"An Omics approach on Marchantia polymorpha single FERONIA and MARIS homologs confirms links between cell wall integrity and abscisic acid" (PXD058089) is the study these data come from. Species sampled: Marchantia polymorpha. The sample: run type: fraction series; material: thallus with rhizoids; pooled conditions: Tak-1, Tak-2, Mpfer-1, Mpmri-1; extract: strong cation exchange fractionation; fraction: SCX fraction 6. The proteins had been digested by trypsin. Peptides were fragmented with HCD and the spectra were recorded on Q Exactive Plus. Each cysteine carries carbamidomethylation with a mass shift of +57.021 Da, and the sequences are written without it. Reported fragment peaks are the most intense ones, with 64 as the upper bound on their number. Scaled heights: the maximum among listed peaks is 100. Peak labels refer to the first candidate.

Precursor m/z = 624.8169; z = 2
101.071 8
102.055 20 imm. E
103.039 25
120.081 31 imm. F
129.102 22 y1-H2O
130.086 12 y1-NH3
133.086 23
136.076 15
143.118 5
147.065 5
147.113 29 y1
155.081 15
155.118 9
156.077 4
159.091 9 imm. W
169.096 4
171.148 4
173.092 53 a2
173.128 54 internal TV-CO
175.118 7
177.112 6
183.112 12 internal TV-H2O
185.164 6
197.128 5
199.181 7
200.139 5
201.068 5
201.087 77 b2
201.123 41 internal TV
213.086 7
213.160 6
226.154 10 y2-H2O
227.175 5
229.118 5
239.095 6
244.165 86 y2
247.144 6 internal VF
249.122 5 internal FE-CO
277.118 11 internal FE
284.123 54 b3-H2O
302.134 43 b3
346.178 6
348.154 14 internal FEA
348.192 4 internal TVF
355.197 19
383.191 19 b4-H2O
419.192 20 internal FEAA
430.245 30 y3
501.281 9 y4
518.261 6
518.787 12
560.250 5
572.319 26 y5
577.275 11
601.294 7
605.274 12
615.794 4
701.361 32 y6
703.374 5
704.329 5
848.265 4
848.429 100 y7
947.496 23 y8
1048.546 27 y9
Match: AETVFEAAWPK 99%
Mods: none
Elemental formula: C59H85N13O17
Calculated monoisotopic mass: 1247.6186 Da
Matched intensity: 76%
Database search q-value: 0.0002
Neutral mass: 1247.619 Da